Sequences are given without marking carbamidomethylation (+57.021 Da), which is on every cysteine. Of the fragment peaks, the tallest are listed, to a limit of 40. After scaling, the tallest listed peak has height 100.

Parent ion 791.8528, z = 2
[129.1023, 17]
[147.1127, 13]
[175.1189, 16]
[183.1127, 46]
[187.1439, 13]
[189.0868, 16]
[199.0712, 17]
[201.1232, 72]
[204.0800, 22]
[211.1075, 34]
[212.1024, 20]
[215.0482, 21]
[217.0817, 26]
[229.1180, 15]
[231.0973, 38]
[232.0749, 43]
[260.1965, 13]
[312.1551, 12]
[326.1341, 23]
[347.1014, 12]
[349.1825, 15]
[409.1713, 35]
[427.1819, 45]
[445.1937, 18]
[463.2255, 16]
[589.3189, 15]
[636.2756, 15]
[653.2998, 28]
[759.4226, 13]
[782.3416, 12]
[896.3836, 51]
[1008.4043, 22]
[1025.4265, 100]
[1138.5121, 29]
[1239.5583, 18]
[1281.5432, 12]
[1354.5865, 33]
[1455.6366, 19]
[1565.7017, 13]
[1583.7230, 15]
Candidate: EVDTIENEW(+3.99)NSSR
Estimated probability: 90%
Other contenders: none close
Chemical formula: C64H99N19O28 | Calculated monoisotopic mass: 1581.6907 Da | Precursor error: +0.2 ppm | Share of listed intensity explained: 61% | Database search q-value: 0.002 | Measured neutral mass: 1581.691 Da | Residues whose order the peaks leave open: E1-V2
Assigned peaks: y1 at 175.1189 | internal DT-CO at 189.0868 | internal DT-H2O at 199.0712 | a2 at 201.1232 | b2-H2O at 211.1075 | internal DT at 217.0817 | b2 at 229.1180 | b3-H2O at 326.1341 | y3 at 349.1825 | b4-H2O at 427.1819 | b4 at 445.1937 | y4 at 463.2255 | y5-NH3 at 636.2756 | y5 at 653.2998 | y6 at 782.3416 | y7 at 896.3836 | y8-NH3 at 1008.4043 | y8 at 1025.4265 | y9 at 1138.5121 | y10 at 1239.5583 | y11 at 1354.5865

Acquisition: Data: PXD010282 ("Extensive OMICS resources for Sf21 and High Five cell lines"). Species listed for the study: Spodoptera frugiperda and Trichoplusia ni. Digestion enzyme: trypsin. Where isotope peaks gave a fragment's charge, it was converted to its singly charged m/z.